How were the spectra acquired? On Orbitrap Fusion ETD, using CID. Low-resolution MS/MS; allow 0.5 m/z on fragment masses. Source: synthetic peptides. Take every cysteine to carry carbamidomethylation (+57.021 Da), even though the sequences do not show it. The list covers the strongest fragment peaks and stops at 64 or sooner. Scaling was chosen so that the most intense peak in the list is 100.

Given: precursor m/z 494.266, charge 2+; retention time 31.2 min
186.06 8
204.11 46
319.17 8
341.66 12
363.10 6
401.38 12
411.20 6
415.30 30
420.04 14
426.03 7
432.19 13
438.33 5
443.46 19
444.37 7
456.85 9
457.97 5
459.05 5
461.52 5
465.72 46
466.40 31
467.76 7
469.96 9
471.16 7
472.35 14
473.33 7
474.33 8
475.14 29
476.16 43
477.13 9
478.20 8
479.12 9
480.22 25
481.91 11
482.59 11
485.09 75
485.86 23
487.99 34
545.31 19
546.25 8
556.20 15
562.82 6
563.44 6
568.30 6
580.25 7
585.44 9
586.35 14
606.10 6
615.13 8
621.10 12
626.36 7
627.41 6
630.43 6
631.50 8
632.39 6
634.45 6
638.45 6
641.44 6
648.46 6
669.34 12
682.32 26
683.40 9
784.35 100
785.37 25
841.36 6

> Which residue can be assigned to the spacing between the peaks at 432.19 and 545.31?
For a gap of 113.12, the match is leucine or isoleucine (L/I), with residue mass 113.08.

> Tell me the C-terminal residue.
It is lysine (K).

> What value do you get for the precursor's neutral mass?
986.517 Da, calculated as (m/z − 1.00728) × 2.

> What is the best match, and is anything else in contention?
TGFHLLDGK (confidence 0.99)

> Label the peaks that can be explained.
784.35 is b7; 485.09 is precursor-H2O++; 204.11 is y2; 682.32 is y6; 785.37 is b7 M+1; 545.31 is y5; 556.20 is b5; 432.19 is y4; 669.34 is b6; 341.66 is y6++; 683.40 is y6 M+1; 546.25 is y5 M+1; 319.17 is y3; 186.06 is y2-H2O; 841.36 is b8

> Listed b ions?
b5, b6, b7 and b8.

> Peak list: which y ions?
y2, y3, y4, y5 and y6.